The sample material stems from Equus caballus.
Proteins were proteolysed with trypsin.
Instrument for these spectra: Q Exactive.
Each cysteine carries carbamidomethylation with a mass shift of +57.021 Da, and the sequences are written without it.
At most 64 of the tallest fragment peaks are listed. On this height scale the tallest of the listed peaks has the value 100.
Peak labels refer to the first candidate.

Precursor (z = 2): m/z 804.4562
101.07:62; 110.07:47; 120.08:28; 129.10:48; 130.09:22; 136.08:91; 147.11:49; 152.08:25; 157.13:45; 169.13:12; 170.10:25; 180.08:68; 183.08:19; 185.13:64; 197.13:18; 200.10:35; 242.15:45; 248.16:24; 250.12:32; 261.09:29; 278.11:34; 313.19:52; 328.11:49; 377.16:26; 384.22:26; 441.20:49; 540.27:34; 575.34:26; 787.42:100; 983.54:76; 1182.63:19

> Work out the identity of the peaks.
101.07 [imm(Q)], 129.10 [y1-18], 130.09 [y1-17], 147.11 [y1], 157.13 [a2], 185.13 [b2], 248.16 [y2], 313.19 [int(ALQ)], 328.11 [int(PDD)], 384.22 [int(ALQA)], 441.20 [int(PDDL)], 540.27 [int(PDDLV)], 575.34 [y5], 787.42 [y7], 983.54 [y9], 1182.63 [y11]

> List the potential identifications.
LALQAQPVPDDLVTK
Probability: 99%

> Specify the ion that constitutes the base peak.
m/z 787.42 = y7; the last 7 residues (PDDLVTK), charge 1+.

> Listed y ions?
y1, y2, y5, y7, y9 and y11.

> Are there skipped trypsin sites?
Zero.

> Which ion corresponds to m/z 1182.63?
The peak at m/z 1182.63 is the ion y11, which here means the last 11 residues (AQPVPDDLVTK), charge 1+.